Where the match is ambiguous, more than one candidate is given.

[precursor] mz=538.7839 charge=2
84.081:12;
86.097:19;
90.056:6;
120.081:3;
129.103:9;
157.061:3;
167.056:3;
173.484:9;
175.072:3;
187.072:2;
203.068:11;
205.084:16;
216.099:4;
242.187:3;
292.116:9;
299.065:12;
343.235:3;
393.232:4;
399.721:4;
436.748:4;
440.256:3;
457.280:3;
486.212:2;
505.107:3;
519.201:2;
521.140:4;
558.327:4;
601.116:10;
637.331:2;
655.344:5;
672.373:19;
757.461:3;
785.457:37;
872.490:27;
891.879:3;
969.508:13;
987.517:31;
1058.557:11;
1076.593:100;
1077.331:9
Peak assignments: 90.06 [y1 +A], 205.08 [y2 +D], 292.12 [y3 +S], 242.19 [b2 +KL], 343.24 [b3 +T], 457.28 [b4 +N], 558.33 [b5 +T], 672.37 [b6 +N], 785.46 [b7 +I], 393.23 [b7^2], 872.49 [b8 +S], 436.75 [b8^2], 987.52 [b9 +D], 187.07 [y2-H2O], 440.26 [b4-NH3], 655.34 [b6-NH3], 969.51 [b9-H2O], 757.46 [a7], 175.07 [internal SD-CO], 203.07 [internal SD], 216.10 [internal TN], 84.08 [imm K-NH3], 86.10 [imm L/I]
Proposed peptide: KLTNTNISDA
Estimated confidence: firm, 99%
Lower-ranked matches: n/a
Modifications: none; Monoisotopic mass: 1075.5510 Da; Precursor mass error: +2.1 ppm; Bonds covered: 8 of 9; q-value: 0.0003; Species: Homo sapiens; Measured neutral mass: 1075.553 Da; Residues the ladder does not order: K1-L2

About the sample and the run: The sample was prepared from Homo sapiens. The sample: run type: fraction series; strain: SK-N-MC expressing HLA-A*02:01; material: cells; health: Ewing sarcoma; treatment: untreated; extract: HLA class I peptides (bb7.2 immunoprecipitation); fraction: 10. No protease step here; the peptides were measured undigested. Measurements were performed with Orbitrap Fusion as the instrument.